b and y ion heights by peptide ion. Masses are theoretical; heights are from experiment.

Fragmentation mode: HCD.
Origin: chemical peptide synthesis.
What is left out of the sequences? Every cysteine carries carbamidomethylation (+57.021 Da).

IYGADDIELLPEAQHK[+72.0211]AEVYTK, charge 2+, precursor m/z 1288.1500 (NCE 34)
1472.738 [100] <y12>
910.488 [22] <y7>
877.394 [22] <b8>
635.267 [26] <b6>
411.224 [22] <y3>
334.176 [22] <b3>
277.155 [16] <b2>
147.113 [18] <y1>

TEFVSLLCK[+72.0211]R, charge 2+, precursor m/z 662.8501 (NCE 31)
1094.603 [2] <y8>
790.435 [2] <b7>
677.350 [2] <b6>
575.794 [1] <b9^2>
564.266 [1] <b5>
424.737 [3] <y6^2>
378.166 [46] <b3>
231.098 [99] <b2>
175.119 [100] <y1>

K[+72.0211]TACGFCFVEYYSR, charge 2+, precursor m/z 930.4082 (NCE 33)
1598.665 [11] <b12>
1327.578 [63] <y10>
963.457 [76] <y7>
816.389 [57] <y6>
717.320 [98] <y5>
588.278 [100] <y4>
425.214 [55] <y3>
373.208 [67] <b3>
302.171 [65] <b2>
262.151 [35] <y2>
175.119 [88] <y1>

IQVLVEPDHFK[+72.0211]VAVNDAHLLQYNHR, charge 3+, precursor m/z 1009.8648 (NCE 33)
1649.851 [16] <y14>
1550.782 [24] <y13>
1479.745 [11] <y12>
1393.722 [19] <y23^2>
1380.677 [20] <y11>
1344.188 [8] <y22^2>
1287.646 [15] <y21^2>
1266.634 [15] <y10>
1238.112 [10] <y20^2>
1173.591 [28] <y19^2>
1151.607 [33] <y9>
1080.570 [19] <y8>
1067.551 [17] <y17^2>
943.511 [50] <y7>
925.487 [14] <y15^2>
830.427 [41] <y6>
717.343 [20] <y5>
589.284 [9] <y4>
540.789 [7] <y8^2>
454.302 [17] <b4>
426.221 [7] <y3>
341.218 [64] <b3>
312.178 [9] <y2>
242.150 [100] <b2>
175.119 [30] <y1>

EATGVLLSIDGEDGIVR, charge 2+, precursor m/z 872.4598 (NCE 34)
1543.833 [2] <y15>
1442.785 [6] <y14>
1385.763 [4] <y13>
1286.695 [61] <y12>
1185.600 [1] <b12>
1173.611 [63] <y11>
1060.527 [100] <y10>
973.495 [28] <y9>
860.411 [35] <y8>
771.425 [1] <b8>
745.384 [59] <y7>
688.362 [3] <y6>
684.393 [2] <b7>
571.309 [7] <b6>
559.320 [11] <y5>
458.225 [16] <b5>
444.293 [58] <y4>
387.271 [1] <y3>
359.156 [10] <b4>
302.135 [3] <b3>
274.187 [4] <y2>
201.087 [6] <b2>
175.119 [20] <y1>

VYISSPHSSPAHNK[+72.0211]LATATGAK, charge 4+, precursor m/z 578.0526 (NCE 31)
1351.733 [5] <y13>
1183.643 [4] <y11>
1046.584 [11] <y10>
967.492 [50] <b18^2>
967.490 [50] <y19^2>
932.541 [1] <y9>
923.974 [5] <y18^2>
881.450 [18] <b16^2>
880.458 [31] <y17^2>
871.431 [3] <b8>
831.932 [41] <y16^2>
763.402 [57] <y15^2>
737.378 [47] <y21^3>
732.425 [32] <y8>
719.886 [7] <y14^2>
683.024 [100] <y20^3>
676.370 [14] <y13^2>
645.330 [84] <b18^3>
645.329 [84] <y19^3>
616.318 [7] <y18^3>
587.969 [17] <b16^3>
587.308 [75] <y17^3>
563.780 [2] <b11^2>
554.957 [46] <y16^3>
550.287 [18] <b5>
548.304 [28] <y6>
509.270 [6] <y15^3>
466.774 [6] <y9^2>
447.256 [15] <y5>
376.223 [29] <b3>
376.219 [29] <y4>
275.171 [23] <y3>
263.139 [77] <b2>
224.132 [2] <y5^2>
218.150 [18] <y2>
147.113 [76] <y1>

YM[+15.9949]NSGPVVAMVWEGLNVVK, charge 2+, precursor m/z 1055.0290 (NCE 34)
1798.952 [9] <y17>
1684.909 [4] <y16>
1597.877 [32] <y15>
1540.856 [36] <y14>
1443.803 [6] <y13>
1344.734 [51] <y12>
1245.666 [100] <y11>
1174.629 [45] <y10>
1043.588 [50] <y9>
944.520 [93] <y8>
864.392 [6] <b8>
765.324 [5] <b7>
758.441 [40] <y7>
629.398 [83] <y6>
572.377 [13] <y5>
569.202 [11] <b5>
512.181 [21] <b4>
459.293 [49] <y4>
425.149 [31] <b3>
345.250 [16] <y3>
311.106 [98] <b2>
246.181 [25] <y2>
147.113 [23] <y1>

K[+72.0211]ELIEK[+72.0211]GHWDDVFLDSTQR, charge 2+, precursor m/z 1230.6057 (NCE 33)
1575.719 [34] <y13>
1518.697 [27] <y12>
1381.638 [47] <y11>
1380.679 [18] <b10>
1195.559 [30] <y10>
1080.532 [18] <y9>
965.505 [24] <y8>
942.514 [16] <b7>
866.437 [23] <y7>
788.363 [23] <y13^2>
606.284 [28] <y5>
491.257 [62] <y4>
443.250 [61] <b3>
330.166 [100] <b2>
175.119 [43] <y1>

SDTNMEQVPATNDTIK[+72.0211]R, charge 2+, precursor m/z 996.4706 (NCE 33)
1443.744 [4] <y12>
1314.701 [7] <y11>
1186.643 [15] <y10>
1087.574 [100] <y9>
919.484 [5] <y7>
806.299 [3] <b7>
678.240 [4] <b6>
589.367 [10] <y4>
549.197 [5] <b5>
175.119 [5] <y1>